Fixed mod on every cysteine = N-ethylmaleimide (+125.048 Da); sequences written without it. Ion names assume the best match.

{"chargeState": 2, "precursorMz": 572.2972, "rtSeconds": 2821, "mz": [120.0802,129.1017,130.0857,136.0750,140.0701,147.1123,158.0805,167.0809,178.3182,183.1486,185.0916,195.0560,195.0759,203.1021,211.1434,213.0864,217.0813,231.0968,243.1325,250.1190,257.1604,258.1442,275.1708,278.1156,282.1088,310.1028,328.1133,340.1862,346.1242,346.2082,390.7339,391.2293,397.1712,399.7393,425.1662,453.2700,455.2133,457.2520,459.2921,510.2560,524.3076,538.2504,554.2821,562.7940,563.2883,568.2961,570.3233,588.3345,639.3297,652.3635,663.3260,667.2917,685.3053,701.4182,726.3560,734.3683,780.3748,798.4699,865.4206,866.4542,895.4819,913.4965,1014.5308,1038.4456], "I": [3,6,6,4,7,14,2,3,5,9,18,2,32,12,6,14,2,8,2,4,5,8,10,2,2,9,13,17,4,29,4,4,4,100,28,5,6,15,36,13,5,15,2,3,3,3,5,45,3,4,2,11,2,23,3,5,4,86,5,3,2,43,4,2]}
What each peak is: 147.1123: y1+, 275.1708: y2+, 346.2082: y3+, 459.2921: y4+, 588.3345: y5+, 701.4182: y6+, 798.4699: y7+, 399.7393: y7++, 913.4965: y8+, 457.2520: y8++, 231.0968: b2+, 346.1242: b3+, 685.3053: b6+, 129.1017: y1-H2O+, 130.0857: y1-NH3+, 257.1604: y2-H2O+, 258.1442: y2-NH3+, 570.3233: y5-H2O+, 390.7339: y7-H2O++, 391.2293: y7-NH3++, 895.4819: y8-H2O+, 213.0864: b2-H2O+, 328.1133: b3-H2O+, 425.1662: b4-H2O+, 538.2504: b5-H2O+, 667.2917: b6-H2O+, 780.3748: b7-H2O+, 203.1021: a2+, 563.2883: prec-H2O++, 183.1486: internal-PL-CO, 211.1434: internal-PL, 217.0813: internal-TD, 243.1325: internal-LE, 340.1862: internal-PLE, 453.2700: internal-PLEI, 455.2133: internal-DPLE, 524.3076: internal-PLEIA, 652.3635: internal-PLEIAQ
Top candidate: ETDPLEIAQK - very high
Mods: none; Calculated mass: 1142.5819 Da; Error: -1.8 ppm; Share of listed intensity explained: 81%; Backbone bonds with an ion: 8 of 9; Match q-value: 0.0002; Order taken from the database: E1-T2

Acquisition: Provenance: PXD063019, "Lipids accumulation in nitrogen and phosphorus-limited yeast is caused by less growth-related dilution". Species listed for the study: Yarrowia lipolytica and Rhodotorula toruloides. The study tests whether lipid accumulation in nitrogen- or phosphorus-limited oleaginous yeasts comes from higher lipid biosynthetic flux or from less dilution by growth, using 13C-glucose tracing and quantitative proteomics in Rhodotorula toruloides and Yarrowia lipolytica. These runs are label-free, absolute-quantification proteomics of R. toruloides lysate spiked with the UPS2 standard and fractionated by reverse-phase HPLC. Cryomilled cells lysed in SDS, reduced, NEM-alkylated, methanol-chloroform precipitated, UPS2 spiked, LysC/trypsin digested, medium-pH reverse-phase fractionated into 24 fractions; label-free DDA on nLC-1200 with Orbitrap Fusion Lumos, 90-min gradient. Sample details: strain: IFO0880; material: cells; method: label-free data-dependent acquisition, Orbitrap Fusion Lumos. The protease used was trypsin. Fragmentation was done with HCD.